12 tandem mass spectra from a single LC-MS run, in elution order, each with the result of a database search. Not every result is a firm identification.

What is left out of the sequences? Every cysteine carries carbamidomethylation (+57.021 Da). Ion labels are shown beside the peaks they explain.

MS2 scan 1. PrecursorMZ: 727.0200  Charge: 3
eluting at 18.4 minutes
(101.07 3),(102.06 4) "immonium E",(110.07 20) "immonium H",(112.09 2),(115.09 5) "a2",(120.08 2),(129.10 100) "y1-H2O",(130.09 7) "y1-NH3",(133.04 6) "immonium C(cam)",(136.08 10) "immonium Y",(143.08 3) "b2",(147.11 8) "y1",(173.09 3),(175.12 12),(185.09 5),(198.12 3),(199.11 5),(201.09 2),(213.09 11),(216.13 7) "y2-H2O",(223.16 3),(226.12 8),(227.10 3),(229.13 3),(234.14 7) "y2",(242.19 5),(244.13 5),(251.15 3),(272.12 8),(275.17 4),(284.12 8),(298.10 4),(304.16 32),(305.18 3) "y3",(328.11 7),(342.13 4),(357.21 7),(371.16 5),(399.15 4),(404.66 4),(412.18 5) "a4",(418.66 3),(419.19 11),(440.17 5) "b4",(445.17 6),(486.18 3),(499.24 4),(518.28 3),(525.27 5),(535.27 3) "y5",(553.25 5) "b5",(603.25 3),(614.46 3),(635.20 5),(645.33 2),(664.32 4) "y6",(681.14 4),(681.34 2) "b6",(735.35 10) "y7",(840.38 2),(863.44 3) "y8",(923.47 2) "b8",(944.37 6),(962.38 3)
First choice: AACHLKLEDYDKAETEASK
Chance of being right: 99%

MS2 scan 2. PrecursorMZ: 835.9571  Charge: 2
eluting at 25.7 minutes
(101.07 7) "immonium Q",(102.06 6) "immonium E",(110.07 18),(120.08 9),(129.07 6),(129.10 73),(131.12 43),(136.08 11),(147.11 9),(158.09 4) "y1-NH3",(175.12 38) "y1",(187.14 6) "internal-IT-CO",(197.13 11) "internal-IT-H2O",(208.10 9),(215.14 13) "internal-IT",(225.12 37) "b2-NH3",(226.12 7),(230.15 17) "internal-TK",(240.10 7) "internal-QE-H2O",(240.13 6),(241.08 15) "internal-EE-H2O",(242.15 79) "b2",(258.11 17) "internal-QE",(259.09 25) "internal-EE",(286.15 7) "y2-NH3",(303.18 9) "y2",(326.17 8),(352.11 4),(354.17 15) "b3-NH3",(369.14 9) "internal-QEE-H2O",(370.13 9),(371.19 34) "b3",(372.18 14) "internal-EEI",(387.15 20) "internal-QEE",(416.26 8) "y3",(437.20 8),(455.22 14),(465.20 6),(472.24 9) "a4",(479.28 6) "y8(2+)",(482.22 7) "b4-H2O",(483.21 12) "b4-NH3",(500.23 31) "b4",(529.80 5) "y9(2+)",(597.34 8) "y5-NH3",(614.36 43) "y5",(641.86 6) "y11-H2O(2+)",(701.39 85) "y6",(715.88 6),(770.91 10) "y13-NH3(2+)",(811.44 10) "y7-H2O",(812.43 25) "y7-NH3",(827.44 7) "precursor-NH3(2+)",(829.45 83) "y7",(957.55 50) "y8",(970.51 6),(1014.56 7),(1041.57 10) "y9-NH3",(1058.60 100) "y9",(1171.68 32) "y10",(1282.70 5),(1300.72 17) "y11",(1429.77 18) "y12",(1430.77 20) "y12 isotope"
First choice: LQEEITKQSPTLQR
Chance of being right: 99%

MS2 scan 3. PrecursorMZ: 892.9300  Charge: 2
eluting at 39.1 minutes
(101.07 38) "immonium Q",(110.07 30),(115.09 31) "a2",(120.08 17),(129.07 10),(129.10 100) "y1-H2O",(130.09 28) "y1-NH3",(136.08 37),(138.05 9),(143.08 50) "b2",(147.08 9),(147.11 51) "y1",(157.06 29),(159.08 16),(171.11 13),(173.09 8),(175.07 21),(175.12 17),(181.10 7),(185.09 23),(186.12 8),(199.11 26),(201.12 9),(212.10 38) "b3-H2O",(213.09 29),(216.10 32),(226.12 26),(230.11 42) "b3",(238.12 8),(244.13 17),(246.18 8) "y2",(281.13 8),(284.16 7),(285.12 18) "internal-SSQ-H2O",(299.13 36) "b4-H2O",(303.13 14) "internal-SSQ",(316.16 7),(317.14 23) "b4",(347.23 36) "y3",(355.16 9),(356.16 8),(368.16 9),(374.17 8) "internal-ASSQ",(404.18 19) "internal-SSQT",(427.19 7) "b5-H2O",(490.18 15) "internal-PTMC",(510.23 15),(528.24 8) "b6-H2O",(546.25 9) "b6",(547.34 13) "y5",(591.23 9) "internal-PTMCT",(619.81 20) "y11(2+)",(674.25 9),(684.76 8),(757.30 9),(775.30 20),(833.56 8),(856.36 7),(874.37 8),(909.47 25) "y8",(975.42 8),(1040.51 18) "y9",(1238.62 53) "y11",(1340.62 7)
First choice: AASSQTPTMCTTTVTVK isolated at M+1
Chance of being right: 90%

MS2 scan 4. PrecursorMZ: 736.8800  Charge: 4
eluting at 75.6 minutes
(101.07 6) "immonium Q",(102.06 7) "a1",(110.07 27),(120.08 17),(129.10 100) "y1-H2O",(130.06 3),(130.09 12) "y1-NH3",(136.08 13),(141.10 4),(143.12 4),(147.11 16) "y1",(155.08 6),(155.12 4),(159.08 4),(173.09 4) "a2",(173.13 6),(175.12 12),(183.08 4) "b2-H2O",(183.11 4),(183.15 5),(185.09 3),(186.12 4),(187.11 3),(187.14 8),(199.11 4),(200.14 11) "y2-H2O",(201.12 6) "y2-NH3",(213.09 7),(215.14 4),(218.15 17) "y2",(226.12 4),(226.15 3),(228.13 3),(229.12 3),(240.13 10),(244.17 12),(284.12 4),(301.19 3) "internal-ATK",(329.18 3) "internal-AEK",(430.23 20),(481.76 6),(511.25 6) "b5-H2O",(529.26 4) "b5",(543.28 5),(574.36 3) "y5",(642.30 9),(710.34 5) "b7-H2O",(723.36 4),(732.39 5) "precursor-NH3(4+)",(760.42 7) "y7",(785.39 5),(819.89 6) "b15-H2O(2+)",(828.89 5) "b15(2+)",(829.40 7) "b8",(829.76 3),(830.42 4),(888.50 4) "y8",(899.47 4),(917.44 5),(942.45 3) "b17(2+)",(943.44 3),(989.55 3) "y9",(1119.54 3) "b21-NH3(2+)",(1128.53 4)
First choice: EAEKAAQTAERLDQDINATKADVEKAK isolated at M+1
Chance of being right: 85%

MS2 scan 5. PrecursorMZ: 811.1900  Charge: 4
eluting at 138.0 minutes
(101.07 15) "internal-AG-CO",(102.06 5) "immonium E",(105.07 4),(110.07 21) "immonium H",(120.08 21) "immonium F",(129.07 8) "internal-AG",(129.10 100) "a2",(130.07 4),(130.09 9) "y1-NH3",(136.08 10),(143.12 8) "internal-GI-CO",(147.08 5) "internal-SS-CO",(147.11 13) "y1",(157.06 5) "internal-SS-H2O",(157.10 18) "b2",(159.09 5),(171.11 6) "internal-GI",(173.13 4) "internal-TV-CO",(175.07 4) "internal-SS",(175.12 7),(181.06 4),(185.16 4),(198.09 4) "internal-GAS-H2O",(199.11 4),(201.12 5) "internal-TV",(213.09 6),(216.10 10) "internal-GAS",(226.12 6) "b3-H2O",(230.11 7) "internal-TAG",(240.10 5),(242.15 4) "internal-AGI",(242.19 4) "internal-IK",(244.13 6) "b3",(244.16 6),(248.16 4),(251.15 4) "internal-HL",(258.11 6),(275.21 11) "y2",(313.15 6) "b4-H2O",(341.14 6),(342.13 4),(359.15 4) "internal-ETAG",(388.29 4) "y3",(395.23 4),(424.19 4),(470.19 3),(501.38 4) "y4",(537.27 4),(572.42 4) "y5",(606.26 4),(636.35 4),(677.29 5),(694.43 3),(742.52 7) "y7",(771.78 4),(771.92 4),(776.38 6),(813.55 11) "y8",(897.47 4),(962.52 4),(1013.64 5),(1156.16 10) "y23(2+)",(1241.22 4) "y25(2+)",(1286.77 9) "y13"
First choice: GVSSQ[Deamidated]ETAGIGASAHLVNFKGTDTVAGLALIKK
Chance of being right: 65%
Next best: GVSSQETAGIGASAHLVNFKGTDTVAGLALIKK isolated at M+1 - 20%
The 1 Da shift has two readings: isotope or deamidation.

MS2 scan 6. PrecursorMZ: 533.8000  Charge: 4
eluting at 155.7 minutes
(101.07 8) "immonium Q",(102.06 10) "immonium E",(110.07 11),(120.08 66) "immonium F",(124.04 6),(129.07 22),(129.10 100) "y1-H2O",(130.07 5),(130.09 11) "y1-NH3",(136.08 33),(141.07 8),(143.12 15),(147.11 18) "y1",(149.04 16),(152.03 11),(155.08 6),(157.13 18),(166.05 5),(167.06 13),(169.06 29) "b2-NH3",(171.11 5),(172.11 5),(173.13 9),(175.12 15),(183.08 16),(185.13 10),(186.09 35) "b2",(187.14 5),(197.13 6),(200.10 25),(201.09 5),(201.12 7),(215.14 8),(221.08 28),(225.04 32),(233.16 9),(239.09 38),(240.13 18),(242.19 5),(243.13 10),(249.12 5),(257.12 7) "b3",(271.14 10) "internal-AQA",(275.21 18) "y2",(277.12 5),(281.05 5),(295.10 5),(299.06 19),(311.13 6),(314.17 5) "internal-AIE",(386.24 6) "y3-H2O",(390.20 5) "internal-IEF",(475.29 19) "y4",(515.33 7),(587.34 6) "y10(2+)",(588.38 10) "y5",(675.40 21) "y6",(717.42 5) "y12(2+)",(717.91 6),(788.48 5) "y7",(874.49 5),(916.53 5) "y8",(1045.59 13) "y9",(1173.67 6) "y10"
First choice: GQAQAIEFLKEQISLAEKK isolated at M+1
Chance of being right: 90%

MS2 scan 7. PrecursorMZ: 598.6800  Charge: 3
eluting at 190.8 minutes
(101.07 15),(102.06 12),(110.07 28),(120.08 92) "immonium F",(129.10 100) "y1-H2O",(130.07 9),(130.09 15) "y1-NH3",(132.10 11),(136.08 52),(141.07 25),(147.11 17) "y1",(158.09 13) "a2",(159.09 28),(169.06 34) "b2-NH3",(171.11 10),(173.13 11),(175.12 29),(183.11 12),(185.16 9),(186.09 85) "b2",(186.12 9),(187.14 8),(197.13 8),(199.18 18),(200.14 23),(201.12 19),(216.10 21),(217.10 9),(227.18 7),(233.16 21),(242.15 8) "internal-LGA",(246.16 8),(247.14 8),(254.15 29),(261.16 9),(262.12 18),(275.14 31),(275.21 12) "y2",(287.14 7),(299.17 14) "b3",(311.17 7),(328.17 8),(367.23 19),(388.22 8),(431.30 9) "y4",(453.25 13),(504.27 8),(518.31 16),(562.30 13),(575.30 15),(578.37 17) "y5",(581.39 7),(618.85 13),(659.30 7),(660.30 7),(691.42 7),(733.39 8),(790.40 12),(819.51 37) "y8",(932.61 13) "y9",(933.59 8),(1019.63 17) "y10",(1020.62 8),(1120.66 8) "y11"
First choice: ANIIFNTSLGAIFGVKK isolated at M+1
Chance of being right: 45%
Next best: ANIIFN[Deamidated]TSLGAIFGVKK - 40%
The 1 Da shift has two readings: isotope or deamidation.

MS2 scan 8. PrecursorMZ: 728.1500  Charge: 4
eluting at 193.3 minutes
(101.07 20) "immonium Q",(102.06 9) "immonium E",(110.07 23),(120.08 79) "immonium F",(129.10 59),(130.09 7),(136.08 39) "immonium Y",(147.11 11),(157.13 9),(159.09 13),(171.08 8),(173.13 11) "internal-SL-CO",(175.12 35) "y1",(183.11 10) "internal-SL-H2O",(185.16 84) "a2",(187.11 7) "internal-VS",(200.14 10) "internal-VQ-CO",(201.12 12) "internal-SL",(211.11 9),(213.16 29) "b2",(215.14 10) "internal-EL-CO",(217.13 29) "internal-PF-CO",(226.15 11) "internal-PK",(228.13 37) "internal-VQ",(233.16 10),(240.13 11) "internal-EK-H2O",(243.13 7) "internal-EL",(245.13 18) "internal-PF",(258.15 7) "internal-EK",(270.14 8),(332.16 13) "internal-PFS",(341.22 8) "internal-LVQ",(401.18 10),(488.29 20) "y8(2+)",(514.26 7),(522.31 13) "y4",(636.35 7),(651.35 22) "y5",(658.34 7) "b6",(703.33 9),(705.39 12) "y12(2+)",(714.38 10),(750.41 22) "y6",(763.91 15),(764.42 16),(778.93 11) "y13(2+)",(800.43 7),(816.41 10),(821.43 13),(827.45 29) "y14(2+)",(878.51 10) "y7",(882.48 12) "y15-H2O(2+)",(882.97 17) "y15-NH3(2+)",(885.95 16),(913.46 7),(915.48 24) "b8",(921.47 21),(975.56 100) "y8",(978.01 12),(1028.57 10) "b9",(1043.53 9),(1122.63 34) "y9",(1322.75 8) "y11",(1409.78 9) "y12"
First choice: IVSTQEKELVQPFSSLFPKVEYIAR isolated at M+1
Chance of being right: 80%
Next best: IVSTQEKELVQ[Deamidated]PFSSLFPKVEYIAR - 10%
The 1 Da shift has two readings: isotope or deamidation.

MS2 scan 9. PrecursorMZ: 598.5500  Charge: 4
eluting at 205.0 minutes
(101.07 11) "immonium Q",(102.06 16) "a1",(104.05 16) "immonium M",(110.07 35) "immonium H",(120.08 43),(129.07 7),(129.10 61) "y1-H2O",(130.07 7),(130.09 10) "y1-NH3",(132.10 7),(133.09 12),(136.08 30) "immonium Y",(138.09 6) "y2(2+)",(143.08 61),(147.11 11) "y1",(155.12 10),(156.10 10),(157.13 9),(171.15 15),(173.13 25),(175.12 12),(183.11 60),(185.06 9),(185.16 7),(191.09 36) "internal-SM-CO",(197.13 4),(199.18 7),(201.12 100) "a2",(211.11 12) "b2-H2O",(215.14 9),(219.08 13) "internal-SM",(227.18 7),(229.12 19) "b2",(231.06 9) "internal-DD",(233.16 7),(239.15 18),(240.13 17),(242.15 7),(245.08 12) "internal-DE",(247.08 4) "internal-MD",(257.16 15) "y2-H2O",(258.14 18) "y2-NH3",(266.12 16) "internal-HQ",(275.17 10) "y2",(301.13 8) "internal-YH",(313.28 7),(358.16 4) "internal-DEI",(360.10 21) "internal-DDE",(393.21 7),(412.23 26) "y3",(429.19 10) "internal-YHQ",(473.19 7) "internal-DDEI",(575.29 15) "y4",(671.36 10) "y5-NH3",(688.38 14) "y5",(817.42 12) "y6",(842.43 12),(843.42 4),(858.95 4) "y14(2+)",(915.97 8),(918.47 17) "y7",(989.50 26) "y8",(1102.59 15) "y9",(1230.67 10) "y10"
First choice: EVLSMDDEIQ[Deamidated]KLATELYHQK
Chance of being right: 60%
Next best: EVLSMDDEIQKLATELYHQK isolated at M+1 - 35%
The 1 Da shift has two readings: isotope or deamidation.

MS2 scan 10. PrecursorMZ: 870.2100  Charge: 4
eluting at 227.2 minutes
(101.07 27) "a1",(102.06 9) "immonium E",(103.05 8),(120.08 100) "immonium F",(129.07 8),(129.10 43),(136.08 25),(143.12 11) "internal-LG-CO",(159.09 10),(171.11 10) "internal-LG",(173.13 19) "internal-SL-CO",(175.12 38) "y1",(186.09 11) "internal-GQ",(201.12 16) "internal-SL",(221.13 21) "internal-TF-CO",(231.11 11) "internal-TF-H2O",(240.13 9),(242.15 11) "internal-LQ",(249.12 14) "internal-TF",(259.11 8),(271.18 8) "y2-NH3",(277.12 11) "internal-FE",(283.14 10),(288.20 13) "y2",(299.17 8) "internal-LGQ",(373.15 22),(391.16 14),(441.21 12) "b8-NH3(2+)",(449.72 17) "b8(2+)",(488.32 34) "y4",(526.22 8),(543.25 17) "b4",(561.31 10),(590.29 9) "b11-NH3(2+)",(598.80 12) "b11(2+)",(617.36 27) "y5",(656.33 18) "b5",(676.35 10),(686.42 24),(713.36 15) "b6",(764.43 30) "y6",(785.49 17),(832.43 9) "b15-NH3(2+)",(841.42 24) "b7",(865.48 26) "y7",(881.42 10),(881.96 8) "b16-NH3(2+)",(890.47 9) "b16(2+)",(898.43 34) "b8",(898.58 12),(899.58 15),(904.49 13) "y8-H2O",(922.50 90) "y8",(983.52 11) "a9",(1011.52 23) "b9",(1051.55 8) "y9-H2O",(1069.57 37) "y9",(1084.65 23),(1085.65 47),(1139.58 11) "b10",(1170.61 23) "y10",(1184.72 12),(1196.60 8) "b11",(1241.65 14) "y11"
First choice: QREELGQGLQGVEQKVQSLQATFGTFESILR isolated at M+1
Chance of being right: 90%

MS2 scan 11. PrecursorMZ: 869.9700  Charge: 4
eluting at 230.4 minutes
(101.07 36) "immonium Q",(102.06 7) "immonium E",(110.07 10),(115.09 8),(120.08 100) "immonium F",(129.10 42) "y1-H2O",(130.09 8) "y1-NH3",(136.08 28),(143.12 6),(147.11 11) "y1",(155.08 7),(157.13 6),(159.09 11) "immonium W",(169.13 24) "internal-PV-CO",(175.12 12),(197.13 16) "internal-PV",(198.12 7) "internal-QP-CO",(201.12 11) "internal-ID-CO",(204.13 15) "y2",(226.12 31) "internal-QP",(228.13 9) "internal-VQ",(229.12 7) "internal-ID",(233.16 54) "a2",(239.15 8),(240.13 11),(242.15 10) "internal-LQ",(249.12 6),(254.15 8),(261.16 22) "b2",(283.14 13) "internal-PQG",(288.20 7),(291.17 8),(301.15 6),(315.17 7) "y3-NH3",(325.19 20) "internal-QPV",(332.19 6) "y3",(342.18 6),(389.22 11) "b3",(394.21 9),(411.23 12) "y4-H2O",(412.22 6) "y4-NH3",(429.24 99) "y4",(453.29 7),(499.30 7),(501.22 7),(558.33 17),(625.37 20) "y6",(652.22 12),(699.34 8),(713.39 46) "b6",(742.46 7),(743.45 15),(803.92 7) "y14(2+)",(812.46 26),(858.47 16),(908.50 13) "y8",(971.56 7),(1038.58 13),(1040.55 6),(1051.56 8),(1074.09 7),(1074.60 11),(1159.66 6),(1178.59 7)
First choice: FLQPVQKIDMNLTDLLGELQRDPWPVPQGK isolated at M+1
Chance of being right: 85%

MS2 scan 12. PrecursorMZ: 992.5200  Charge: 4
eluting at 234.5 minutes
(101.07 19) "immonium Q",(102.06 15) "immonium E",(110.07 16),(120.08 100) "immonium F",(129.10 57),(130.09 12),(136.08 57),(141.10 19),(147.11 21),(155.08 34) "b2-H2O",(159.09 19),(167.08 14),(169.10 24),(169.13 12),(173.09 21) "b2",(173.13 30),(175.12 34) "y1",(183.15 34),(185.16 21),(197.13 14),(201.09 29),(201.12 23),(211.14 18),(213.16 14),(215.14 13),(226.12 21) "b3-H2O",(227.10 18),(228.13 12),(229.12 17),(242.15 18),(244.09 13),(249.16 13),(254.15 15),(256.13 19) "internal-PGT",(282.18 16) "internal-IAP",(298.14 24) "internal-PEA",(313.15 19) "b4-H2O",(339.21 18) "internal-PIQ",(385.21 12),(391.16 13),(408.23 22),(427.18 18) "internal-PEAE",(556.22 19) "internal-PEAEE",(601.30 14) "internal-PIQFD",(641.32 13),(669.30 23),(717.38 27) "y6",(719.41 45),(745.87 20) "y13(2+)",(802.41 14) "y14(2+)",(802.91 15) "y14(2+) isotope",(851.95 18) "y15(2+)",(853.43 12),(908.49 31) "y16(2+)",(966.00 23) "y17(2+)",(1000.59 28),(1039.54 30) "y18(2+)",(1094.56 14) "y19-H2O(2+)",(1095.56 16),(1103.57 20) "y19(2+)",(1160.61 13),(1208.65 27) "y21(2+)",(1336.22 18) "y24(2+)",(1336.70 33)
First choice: ATASLPEAEELIAPGTPIQFDIVLPATEFLDQNRGSR
Chance of being right: 90%

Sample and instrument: Species of origin: Homo sapiens. Cleavage enzyme: trypsin. Fragmentation was done with HCD.